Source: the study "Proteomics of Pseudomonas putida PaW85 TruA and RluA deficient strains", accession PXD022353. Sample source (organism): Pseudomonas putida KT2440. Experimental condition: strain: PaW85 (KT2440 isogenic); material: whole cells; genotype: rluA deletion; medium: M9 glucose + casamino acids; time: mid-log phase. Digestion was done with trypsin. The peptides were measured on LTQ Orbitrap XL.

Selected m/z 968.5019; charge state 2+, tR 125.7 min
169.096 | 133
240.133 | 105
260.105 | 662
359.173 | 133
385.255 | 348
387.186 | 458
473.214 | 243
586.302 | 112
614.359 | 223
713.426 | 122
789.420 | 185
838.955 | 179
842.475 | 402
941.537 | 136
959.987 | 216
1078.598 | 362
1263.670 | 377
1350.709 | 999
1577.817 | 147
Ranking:
#1 MQVNISGQHVEVTQPLR: 0.99
Modified residues: none | Formula: C82H138N26O26S | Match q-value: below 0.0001 | Species: Pseudomonas putida | Observed mass: 1934.989 Da
Explained peaks: b_2 (260.105), b_3 (359.173), y_3 (385.255), b_4 (473.214), b_5 (586.302), y_5 (614.359), y_6 (713.426), y_14 2+ (789.420), y_15 2+ (838.955), y_7 (842.475), y_8 (941.537), parent-NH3 2+ (959.987), y_9 (1078.598), y_11 (1263.670), y_12 (1350.709), y_14 (1577.817)